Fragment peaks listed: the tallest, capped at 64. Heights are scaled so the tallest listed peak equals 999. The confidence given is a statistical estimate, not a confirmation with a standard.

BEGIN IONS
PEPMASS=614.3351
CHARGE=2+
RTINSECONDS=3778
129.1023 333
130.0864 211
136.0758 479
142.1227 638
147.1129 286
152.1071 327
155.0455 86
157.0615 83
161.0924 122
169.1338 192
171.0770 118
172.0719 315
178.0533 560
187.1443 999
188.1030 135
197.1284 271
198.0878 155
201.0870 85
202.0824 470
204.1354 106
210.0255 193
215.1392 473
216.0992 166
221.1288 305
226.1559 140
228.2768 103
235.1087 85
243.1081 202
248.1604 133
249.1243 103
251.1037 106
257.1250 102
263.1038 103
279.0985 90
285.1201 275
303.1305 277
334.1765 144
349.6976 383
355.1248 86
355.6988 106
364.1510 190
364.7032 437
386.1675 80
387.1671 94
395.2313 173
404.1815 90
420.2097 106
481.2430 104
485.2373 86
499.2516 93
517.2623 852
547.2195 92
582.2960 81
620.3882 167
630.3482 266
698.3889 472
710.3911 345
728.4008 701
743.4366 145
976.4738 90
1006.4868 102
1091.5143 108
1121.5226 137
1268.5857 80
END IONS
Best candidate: GNAELILPSE[Carbamidomethyl]K [fair, 75%]
Peaks accounted for:
* 147.11 = y1
* 420.21 = y3
* 517.26 = y4
* 630.35 = y5
* 743.44 = y6
* 172.07 = b2
* 243.11 = b3
* 485.24 = b5
* 129.10 = y1-H2O
* 130.09 = y1-NH3
* 499.25 = y4-H2O
* 155.05 = b2-NH3
* 355.12 = b4-NH3

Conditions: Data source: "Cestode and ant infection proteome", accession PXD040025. Taxon: Temnothorax nylanderi. The sample was digested using trypsin. Acquired on Q Exactive HF with HCD.